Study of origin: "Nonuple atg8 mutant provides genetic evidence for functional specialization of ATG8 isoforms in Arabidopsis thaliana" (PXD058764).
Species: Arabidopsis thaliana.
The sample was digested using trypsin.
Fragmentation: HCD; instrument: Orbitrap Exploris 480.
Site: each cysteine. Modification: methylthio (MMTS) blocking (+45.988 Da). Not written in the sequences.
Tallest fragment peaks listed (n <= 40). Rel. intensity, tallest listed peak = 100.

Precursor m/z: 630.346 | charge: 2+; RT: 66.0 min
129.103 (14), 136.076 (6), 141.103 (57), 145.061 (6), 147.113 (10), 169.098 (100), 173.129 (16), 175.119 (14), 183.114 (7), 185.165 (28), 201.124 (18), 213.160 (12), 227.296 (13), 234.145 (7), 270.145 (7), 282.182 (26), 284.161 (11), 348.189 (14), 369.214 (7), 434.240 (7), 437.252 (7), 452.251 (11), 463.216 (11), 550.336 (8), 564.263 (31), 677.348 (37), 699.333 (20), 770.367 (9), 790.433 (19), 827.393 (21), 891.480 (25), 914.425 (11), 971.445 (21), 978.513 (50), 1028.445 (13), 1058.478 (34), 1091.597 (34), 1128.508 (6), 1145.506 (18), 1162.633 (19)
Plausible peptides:
* PALSTIITDNSK, probability 99%
Modifications: none
Intensity explained: 65%
Cleavages seen: 11 of 11
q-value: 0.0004
Protein match: CBS domain-containing protein CBSCBSPB3 (CBSCBSPB3, Q9LF97)
Protein's organism: Arabidopsis thaliana
Residues whose order the peaks leave open: none
Fragment matches:
- y1-18, 129.103
- a2, 141.103
- y1, 147.113
- b2, 169.098
- int LS-28, 173.129
- int LS-18, 183.114
- int LS, 201.124
- y2, 234.145
- b3, 282.182
- y3, 348.189
- b4, 369.214
- b5-18, 452.251
- y4, 463.216
- y5, 564.263
- y6, 677.348
- y7, 790.433
- y8, 891.480
- y9, 978.513
- y10, 1091.597
- y11, 1162.633